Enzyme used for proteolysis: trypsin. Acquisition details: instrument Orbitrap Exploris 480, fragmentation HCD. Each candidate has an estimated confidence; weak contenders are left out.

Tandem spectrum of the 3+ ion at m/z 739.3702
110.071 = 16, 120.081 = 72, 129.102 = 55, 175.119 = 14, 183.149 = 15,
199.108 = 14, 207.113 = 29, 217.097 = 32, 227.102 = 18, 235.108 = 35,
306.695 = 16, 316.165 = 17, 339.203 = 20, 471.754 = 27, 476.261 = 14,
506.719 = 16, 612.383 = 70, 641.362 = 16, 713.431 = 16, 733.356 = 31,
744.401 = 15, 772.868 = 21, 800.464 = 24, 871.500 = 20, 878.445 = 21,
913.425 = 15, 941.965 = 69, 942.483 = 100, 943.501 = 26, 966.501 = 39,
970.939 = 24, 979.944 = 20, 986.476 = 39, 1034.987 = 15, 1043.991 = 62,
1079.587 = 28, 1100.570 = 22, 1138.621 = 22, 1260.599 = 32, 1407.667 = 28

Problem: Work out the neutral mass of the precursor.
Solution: Neutral mass: 2215.089 Da; formula: (m/z − 1.00728) × 3.

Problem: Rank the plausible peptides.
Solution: FSVPLQHFC[Carbamidomethyl]GGDASTPIQVR
Conf.: 99%
Next best: none

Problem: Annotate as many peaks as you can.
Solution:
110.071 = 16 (Imm-H), 120.081 = 72 (Imm-F), 129.102 = 55 (unknown), 175.119 = 14 (y1+), 183.149 = 15 (unknown),
199.108 = 14 (int(TP)), 207.113 = 29 (a2+), 217.097 = 32 (b2-H2O+), 227.102 = 18 (unknown), 235.108 = 35 (b2+),
306.695 = 16 (y5++), 316.165 = 17 (b3-H2O+), 339.203 = 20 (int(PLQ)), 471.754 = 27 (unknown), 476.261 = 14 (int(PLQH)),
506.719 = 16 (unknown), 612.383 = 70 (y5+), 641.362 = 16 (unknown), 713.431 = 16 (y6+), 733.356 = 31 (unknown),
744.401 = 15 (unknown), 772.868 = 21 (y14++), 800.464 = 24 (y7+), 871.500 = 20 (y8+), 878.445 = 21 (unknown),
913.425 = 15 (unknown), 941.965 = 69 (y17++), 942.483 = 100 (unknown), 943.501 = 26 (unknown), 966.501 = 39 (unknown),
970.939 = 24 (unknown), 979.944 = 20 (unknown), 986.476 = 39 (unknown), 1034.987 = 15 (unknown), 1043.991 = 62 (unknown),
1079.587 = 28 (unknown), 1100.570 = 22 (y11+), 1138.621 = 22 (unknown), 1260.599 = 32 (y12+), 1407.667 = 28 (y13+)

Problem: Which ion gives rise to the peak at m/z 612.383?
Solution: m/z 612.383 is labelled y5+, which refers to the last 5 residues (PIQVR), charge 1+.

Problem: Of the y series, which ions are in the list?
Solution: y1, y5, y6, y7, y8, y11, y12, y13, y14 and y17.

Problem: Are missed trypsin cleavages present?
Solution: It has none.